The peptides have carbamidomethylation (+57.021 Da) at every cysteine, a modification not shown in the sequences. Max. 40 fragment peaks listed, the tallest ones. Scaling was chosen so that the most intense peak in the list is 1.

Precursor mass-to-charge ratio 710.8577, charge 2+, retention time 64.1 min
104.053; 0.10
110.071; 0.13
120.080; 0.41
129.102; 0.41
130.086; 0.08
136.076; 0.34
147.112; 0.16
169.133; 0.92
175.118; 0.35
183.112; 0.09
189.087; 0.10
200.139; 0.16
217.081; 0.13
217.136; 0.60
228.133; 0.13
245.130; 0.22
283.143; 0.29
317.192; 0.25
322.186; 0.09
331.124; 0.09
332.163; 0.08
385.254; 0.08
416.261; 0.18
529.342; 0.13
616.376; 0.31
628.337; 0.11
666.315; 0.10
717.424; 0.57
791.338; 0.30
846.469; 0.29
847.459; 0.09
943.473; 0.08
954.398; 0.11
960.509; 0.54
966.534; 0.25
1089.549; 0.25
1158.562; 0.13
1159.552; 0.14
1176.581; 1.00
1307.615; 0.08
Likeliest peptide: LMSENETSLVAAR
Match confidence: firm
Not ruled out: none in contention
Formula: C58H101N17O22S; Theoretical neutral mass: 1419.7028 Da; Bond coverage: 11 of 12; Order not fixed by the main ion series: none
Annotation: y1 (175.118) | y3 (317.192) | y4 (416.261) | y5 (529.342) | y6 (616.376) | y7 (717.424) | y8 (846.469) | y9 (960.509) | y10 (1089.549) | y11 (1176.581) | y12 (1307.615) | b2 (245.130) | b3 (332.163) | y9-NH3 (943.473) | y11-H2O (1158.562) | y11-NH3 (1159.552) | a2 (217.136) | internal TS (189.087) | internal SE (217.081) | internal SEN (331.124) | M immonium (104.053)

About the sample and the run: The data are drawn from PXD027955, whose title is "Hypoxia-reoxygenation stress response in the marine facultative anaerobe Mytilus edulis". Sample origin: Mytilus edulis. Experimental condition: material: digestive gland mitochondria; extract: phosphoprotein enrichment; treatment: hypoxia-reoxygenation (10 min anoxia, 15 min reoxygenation). Proteolytic enzyme: trypsin. The peptides were measured on Q Exactive.